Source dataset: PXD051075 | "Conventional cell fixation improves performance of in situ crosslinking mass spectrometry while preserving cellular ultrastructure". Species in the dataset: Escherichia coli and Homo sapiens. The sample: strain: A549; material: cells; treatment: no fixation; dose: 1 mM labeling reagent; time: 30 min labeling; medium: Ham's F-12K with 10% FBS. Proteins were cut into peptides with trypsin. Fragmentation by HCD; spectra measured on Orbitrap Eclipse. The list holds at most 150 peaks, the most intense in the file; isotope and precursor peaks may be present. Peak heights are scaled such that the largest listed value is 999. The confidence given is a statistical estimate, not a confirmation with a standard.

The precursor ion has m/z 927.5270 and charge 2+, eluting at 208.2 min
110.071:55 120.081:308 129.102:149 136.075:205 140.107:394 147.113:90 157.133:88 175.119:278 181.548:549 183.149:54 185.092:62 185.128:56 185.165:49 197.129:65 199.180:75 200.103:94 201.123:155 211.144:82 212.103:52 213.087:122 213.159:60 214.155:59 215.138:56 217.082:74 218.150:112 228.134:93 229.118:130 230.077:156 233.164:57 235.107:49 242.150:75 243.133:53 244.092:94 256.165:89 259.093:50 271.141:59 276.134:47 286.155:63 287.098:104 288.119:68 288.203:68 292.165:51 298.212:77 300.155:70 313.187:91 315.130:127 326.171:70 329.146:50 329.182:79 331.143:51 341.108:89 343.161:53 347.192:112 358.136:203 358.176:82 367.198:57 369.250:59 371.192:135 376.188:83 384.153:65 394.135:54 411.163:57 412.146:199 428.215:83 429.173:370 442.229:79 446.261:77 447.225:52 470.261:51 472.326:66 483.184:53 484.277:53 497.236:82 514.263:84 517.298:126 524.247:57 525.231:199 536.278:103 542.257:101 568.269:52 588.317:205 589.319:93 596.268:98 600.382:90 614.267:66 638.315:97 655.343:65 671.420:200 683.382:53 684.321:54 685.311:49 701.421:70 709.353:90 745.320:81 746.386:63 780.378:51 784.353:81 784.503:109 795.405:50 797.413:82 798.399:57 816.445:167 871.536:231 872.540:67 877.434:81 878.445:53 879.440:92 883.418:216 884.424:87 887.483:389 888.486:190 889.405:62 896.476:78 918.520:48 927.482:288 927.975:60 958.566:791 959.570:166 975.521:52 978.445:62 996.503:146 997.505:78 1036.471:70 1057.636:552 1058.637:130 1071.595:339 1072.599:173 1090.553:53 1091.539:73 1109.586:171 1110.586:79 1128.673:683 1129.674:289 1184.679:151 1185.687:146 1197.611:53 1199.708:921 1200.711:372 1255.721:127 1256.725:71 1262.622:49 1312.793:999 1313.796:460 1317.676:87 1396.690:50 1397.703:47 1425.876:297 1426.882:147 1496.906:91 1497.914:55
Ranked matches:
#1 NDGAAILAAVSSIAQK(+56.03)IR 90%
Modified residues: propionylation on K16; Chemical formula: C80H140N24O26; Monoisotopic mass: 1853.0371 Da; Mass error: +1.3 ppm; Matched intensity: 51%; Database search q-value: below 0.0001
What each peak is: 1312.793 y12, 1199.708 y11, 958.566 y8, 1128.673 y10, 1057.636 y9, 1313.796 y12 iso1, 1200.711 y11 iso1, 429.173 b5, 1425.876 y13, 1129.674 y10 iso1, 175.119 y1, 871.536 y7, 358.136 b4, 671.420 y5, 412.146 b5-NH3, 525.231 b6-NH3, 959.570 y8 iso1, 230.077 b2, 201.123 int(SI), 1426.882 y13 iso1, 1058.637 y9 iso1, 315.130 int(DGAA), 784.503 y6, 287.098 b3, 542.257 b6, 638.315 b7-NH3, 200.103 int(AQ), 244.092 int(DGA), 313.187 int(QK(+56.03)), 1496.906 y14, 709.353 b8-NH3, 600.382 y4, 341.108 b4-NH3, 256.165 int(AAI), 157.133 int(AI-CO), 514.263 a6, 797.413 b9, 329.182 int(AAVS), 896.476 b10, 298.212 int(K(+56.03)I), 242.150 int(AAV), 288.203 y2, 872.540 y7 iso1, 472.326 y3, 655.343 b7, 369.250 int(AAIL), 524.247 b6-H2O, 411.163 b5-H2O, 185.128 int(AI), 1497.914 y14 iso1, 918.520 p-H2O++